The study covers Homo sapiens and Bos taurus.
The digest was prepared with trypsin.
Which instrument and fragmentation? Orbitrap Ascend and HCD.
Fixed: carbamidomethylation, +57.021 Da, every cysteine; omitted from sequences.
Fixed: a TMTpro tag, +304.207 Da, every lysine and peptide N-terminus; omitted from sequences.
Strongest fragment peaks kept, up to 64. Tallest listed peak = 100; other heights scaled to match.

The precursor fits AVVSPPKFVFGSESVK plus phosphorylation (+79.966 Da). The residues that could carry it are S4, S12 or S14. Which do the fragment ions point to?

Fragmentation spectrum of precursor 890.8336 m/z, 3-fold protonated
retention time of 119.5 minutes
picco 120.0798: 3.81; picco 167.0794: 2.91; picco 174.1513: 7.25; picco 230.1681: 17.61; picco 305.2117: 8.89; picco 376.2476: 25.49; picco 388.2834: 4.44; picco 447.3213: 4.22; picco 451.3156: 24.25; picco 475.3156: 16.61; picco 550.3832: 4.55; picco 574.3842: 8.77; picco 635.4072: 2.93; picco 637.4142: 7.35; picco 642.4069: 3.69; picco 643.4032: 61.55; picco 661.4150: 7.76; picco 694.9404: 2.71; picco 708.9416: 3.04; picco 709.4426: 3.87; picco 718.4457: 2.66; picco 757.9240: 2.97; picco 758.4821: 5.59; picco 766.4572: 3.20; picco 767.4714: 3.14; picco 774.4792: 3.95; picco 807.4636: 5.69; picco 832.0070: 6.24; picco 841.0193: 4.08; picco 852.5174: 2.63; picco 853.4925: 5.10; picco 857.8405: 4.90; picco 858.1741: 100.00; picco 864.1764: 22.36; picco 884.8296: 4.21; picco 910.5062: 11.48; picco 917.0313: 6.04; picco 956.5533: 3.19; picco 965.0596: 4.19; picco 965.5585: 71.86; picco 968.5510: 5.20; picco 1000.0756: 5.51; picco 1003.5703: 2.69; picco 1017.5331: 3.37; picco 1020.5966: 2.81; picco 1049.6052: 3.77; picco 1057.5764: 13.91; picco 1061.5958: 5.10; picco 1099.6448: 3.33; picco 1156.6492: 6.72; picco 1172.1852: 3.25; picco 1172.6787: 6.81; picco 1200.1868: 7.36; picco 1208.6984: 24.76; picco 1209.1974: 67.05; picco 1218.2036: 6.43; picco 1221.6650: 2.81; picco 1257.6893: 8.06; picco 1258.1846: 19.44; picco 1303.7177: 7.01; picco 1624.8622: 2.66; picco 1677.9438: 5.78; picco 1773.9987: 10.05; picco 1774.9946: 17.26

Localization to S4 is in line with y6 at 910.5062, y12^2 at 965.5585 and y7 at 1057.5764; localization to S12 is not. Putting the modification on S4 matches y6 at 910.5062, y12^2 at 965.5585 and y7 at 1057.5764; putting it on S14 does not. S4 carries the modification: AVVS[+79.9663]PPKFVFGSESVK.

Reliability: confident, 99%
Peak assignments:
451.3156: y1 +K
550.3832: y2 +V
637.4142: y3 +S
766.4572: y4 +E
853.4925: y5 +S
910.5062: y6 +G
1057.5764: y7 +F
1156.6492: y8 +V
1303.7177: y9 +F
917.0313: y11^2 +PK
965.5585: y12^2 +P
376.2476: b1 +A
475.3156: b2 +V
574.3842: b3 +V
757.9240: b8^2
807.4636: b9^2 +V
1017.5331: b13^2
956.5533: y12-H2O^2
1000.0756: y13-H3PO4^2
1049.6052: y14-H3PO4^2
643.4032: b4-H3PO4
635.4072: b7-H3PO4^2
708.9416: b8-H3PO4^2
758.4821: b9-H3PO4^2
832.0070: b10-H3PO4^2
968.5510: b13-H3PO4^2
1061.5958: b15-H3PO4^2
447.3213: a2
858.1741: precursor-H3PO4^3
884.8296: precursor-H2O^3
774.4792: internal PPKF
120.0798: Imm-F
305.2117: whole tag
709.4426: b8-H3PO4^2 13C